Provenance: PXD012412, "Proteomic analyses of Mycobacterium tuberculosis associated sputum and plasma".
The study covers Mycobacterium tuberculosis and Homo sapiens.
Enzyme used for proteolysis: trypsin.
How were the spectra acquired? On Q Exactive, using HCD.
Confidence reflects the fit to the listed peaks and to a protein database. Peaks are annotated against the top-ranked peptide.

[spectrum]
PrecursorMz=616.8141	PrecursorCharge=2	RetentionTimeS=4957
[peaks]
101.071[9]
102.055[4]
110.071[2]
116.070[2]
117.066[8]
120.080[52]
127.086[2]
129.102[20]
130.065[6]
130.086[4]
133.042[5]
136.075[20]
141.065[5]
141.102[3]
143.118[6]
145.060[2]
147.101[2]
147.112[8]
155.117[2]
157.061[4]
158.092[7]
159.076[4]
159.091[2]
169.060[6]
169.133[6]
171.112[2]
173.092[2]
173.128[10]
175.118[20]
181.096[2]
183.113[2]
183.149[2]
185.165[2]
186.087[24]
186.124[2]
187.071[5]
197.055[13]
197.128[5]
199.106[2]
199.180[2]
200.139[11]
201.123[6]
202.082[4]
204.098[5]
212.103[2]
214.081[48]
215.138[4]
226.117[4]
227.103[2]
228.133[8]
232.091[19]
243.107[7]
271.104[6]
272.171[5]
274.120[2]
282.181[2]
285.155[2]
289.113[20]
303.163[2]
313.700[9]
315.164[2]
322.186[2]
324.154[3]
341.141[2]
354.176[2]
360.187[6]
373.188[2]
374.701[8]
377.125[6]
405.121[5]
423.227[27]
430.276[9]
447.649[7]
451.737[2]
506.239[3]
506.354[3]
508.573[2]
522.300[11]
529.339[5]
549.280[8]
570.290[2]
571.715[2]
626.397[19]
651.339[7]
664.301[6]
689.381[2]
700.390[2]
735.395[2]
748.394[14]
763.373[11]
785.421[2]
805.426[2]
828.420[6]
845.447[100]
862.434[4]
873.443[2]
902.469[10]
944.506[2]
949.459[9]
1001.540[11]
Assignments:
| m/z | ion |
|---|---|
| 102.055 | immonium E |
| 117.066 | a1 |
| 120.080 | immonium F |
| 145.060 | b1 |
| 158.092 | y1-NH3 |
| 169.133 | VP-CO internal |
| 175.118 | y1 |
| 197.128 | VP internal |
| 199.106 | PE-CO internal |
| 204.098 | a2 |
| 214.081 | b2-H2O |
| 227.103 | PE internal |
| 232.091 | b2 |
| 271.104 | b3-H2O |
| 289.113 | b3 |
| 324.154 | PPE internal |
| 374.701 | y6(2+) |
| 522.300 | y4 |
| 570.290 | PPEVF internal |
| 651.339 | y5 |
| 748.394 | y6 |
| 828.420 | y7-NH3 |
| 845.447 | y7 |
| 944.506 | y8 |
| 1001.540 | y9 |
Sequence: (cam)-SSGVPPEVFTR - 85% / something unlisted - 15%
Mods: carbamidomethylation on the N-terminus
Elemental formula: C54H85N15O18
Calculated monoisotopic mass: 1231.6197 Da
Cleavages seen: 8 of 10
Source protein: Cathepsin G (CTSG, P08311)
Location: 220-230
Organism: Homo sapiens
Observed mass: 1231.614 Da